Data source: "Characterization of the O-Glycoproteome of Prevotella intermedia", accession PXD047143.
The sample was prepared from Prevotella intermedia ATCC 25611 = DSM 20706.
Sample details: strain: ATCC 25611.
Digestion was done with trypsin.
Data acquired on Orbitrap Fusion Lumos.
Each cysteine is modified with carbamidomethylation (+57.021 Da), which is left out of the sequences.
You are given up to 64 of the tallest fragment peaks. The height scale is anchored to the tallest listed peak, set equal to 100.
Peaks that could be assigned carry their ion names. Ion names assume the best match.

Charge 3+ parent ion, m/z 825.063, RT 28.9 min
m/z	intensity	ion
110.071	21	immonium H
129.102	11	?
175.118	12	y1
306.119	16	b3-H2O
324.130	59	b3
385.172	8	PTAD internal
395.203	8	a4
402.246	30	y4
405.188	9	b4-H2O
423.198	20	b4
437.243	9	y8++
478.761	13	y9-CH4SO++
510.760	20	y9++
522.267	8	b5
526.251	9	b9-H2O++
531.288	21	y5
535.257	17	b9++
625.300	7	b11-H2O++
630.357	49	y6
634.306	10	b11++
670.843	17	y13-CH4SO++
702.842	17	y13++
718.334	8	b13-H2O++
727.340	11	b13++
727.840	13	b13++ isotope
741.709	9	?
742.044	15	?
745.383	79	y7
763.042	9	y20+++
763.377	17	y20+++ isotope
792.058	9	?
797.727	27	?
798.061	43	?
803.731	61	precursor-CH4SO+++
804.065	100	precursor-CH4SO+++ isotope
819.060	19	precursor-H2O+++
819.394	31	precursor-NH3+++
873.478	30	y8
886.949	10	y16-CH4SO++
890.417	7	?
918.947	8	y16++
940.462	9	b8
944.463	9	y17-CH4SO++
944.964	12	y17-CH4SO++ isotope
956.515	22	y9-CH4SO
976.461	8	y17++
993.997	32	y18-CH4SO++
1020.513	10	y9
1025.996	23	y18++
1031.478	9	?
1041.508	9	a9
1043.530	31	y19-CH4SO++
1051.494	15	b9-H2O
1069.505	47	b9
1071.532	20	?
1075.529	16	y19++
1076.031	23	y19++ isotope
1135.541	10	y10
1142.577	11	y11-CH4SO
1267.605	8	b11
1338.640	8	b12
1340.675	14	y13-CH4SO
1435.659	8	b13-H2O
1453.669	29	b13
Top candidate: EGHVVDRFEPTADM[Oxidation]KDVEAGVR
Estimated probability: 0.99
Alternative assignments: -
PTMs: oxidation on M14; Molecular formula: C104H165N31O37S; Calculated mass: 2472.1703 Da; Explained intensity: 88%; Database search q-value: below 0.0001; Precursor neutral mass: 2472.167 Da; Order taken from the database: E1-G2, R7-F8, P10-T11, A19-V21